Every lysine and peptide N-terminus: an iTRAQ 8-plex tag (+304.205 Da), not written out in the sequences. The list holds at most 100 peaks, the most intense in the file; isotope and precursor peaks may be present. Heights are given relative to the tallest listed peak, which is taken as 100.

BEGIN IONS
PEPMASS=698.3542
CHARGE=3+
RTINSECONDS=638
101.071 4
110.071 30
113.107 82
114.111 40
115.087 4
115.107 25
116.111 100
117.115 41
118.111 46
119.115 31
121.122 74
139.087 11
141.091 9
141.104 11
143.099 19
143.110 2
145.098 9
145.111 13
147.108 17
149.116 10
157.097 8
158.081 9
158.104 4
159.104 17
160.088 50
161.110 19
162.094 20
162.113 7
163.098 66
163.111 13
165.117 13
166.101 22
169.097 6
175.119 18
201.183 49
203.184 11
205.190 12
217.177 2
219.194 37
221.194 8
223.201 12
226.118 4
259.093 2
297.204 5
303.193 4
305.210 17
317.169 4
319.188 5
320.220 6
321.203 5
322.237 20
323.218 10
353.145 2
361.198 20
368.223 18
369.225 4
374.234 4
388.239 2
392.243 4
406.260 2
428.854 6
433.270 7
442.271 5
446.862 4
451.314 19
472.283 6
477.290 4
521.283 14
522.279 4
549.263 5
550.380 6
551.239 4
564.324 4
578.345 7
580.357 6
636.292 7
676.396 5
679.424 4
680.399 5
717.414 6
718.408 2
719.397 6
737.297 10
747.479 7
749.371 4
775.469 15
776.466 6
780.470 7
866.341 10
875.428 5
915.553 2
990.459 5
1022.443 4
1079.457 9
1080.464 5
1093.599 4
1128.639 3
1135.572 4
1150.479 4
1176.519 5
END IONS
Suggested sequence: RGSAVPAAGGVEGESSSDR - 90%
Modifications: only the fixed ones
Formula: C77[13C]7H141N28[15N]O33
Monoisotopic mass: 2092.0452 Da
Precursor mass error: -2.1 ppm
Bond coverage: 11 of 18
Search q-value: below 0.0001
Matched peaks: 113.107 = reporter ion, 114.111 = reporter ion, 115.107 = reporter ion, 116.111 = reporter ion, 117.115 = reporter ion, 118.111 = reporter ion, 119.115 = reporter ion, 121.122 = reporter ion, 175.119 = y1, 303.193 = b3^2, 305.210 = intact tag, 388.239 = b5^2, 472.283 = b7^2, 551.239 = y5, 676.396 = b4, 737.297 = y7, 747.479 = a5, 775.469 = b5, 776.466 = b5 iso1, 866.341 = y8, 1022.443 = y10, 1079.457 = y11, 1080.464 = y11 iso1, 1128.639 = b10, 1150.479 = y12

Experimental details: Taxon: Acanthochromis polyacanthus. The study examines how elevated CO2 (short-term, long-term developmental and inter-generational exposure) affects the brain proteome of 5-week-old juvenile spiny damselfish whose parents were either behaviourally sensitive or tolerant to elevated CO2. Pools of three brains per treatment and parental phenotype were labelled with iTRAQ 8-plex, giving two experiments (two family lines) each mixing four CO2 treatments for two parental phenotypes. Protein cleavage by trypsin. The measurements were made on Q Exactive HF.